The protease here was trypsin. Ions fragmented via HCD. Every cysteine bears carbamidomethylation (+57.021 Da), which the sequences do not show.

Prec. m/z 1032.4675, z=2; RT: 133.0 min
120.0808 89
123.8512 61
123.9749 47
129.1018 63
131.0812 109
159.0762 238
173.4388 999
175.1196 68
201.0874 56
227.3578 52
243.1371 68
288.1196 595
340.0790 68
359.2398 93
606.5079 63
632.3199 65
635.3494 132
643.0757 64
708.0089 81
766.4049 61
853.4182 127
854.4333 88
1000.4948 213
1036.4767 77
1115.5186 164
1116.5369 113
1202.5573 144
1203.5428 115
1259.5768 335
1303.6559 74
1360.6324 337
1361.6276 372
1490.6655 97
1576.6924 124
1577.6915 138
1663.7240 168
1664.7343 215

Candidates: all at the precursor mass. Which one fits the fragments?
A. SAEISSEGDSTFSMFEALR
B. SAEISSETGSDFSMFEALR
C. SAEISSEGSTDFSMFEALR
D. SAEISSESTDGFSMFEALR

Candidate B.

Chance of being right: 99%
Labelled peaks:
| m/z | ion |
|---|---|
| 120.0808 | F immonium |
| 131.0812 | a(2)+ |
| 159.0762 | b(2)+ |
| 175.1196 | y(1)+ |
| 201.0874 | int. AE |
| 288.1196 | b(3)+ |
| 359.2398 | y(3)+ |
| 635.3494 | y(5)+ |
| 766.4049 | y(6)+ |
| 853.4182 | y(7)+ |
| 1000.4948 | y(8)+ |
| 1115.5186 | y(9)+ |
| 1202.5573 | y(10)+ |
| 1259.5768 | y(11)+ |
| 1360.6324 | y(12)+ |
| 1361.6276 | y(12)+ isotope |
| 1576.6924 | y(14)+ |
| 1577.6915 | y(14)+ isotope |
| 1663.7240 | y(15)+ |
| 1664.7343 | y(15)+ isotope |